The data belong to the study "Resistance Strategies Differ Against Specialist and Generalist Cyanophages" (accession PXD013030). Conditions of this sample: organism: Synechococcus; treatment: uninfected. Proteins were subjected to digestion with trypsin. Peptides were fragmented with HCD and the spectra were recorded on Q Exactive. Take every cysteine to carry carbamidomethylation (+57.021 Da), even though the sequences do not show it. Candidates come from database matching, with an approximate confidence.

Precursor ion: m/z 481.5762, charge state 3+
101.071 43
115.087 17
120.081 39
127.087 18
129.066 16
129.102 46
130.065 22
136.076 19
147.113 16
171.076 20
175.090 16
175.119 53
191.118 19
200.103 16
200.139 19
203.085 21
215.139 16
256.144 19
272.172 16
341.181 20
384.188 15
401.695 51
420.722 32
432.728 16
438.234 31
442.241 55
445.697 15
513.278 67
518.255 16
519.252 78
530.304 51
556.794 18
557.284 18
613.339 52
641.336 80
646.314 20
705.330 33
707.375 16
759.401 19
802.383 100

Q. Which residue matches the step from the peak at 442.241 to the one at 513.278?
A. The observed gap, 71.037, agrees with the residue mass of alanine (A), 71.037.

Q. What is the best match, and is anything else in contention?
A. RGVEAQPWTQDR
Confidence in the match: near certain

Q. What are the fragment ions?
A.
  175.119 y1
  519.252 y4
  705.330 y5
  802.383 y6
  401.695 y6 2+
  442.241 b4
  513.278 b5
  641.336 b6
  613.339 a6
  200.103 int AQ
  101.071 immonium Q

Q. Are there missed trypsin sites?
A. Missed after R1; count 1.